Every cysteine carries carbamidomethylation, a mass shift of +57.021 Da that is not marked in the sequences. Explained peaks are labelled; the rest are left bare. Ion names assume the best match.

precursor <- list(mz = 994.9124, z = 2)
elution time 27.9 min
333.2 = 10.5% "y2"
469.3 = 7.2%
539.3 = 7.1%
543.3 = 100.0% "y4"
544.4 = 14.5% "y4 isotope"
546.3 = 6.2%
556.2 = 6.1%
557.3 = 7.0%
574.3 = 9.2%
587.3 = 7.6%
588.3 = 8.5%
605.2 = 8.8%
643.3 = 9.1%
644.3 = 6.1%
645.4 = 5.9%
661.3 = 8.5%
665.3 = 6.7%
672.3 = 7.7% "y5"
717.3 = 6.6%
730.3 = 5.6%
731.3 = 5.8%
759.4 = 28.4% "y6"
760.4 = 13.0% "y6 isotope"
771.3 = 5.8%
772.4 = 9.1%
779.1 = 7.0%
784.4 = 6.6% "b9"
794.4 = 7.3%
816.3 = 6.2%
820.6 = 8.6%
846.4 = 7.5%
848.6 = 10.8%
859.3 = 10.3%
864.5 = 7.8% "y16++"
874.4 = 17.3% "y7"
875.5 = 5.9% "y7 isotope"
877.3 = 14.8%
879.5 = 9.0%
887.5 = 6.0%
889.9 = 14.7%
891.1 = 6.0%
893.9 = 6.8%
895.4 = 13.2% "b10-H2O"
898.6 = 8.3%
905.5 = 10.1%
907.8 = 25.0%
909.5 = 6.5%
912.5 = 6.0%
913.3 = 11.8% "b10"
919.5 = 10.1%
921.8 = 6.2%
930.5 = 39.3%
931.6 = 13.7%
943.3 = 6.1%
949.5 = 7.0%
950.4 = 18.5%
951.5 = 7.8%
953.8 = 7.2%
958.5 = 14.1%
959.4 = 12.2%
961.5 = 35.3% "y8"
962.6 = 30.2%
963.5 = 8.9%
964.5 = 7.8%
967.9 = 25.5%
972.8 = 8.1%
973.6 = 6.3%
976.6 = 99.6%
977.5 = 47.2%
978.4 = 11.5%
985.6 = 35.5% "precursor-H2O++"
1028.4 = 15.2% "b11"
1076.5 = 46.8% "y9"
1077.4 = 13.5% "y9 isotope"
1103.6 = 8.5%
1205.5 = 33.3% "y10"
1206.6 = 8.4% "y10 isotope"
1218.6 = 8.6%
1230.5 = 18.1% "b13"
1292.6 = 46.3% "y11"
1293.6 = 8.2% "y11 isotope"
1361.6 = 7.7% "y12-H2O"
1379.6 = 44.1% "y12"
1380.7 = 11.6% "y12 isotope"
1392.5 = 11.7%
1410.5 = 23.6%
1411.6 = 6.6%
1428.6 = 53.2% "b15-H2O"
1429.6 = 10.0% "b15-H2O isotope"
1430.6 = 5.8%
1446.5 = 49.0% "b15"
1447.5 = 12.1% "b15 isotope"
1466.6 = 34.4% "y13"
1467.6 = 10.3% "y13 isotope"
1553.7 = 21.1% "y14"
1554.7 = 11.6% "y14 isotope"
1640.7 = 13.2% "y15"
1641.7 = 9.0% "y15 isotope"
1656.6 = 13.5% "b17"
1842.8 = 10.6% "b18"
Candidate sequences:
1. SSSSSSSSSEDSDSEPLWK: high, 99%
Formula: C79H121N21O39
Monoisotopic mass: 1987.8131 Da
Matched intensity: 52%
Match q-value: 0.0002
Neutral mass: 1987.810 Da
Specificity: one end was not made by the enzyme
Residues whose order the peaks leave open: P16-L17

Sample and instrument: Sample conditions: run type: standard; material: synthetic tryptic peptide pool. The spectra come from Orbitrap Fusion ETD, and fragmentation was by CID. Expect fragment mass errors of up to 0.5 m/z. Origin: chemical peptide synthesis.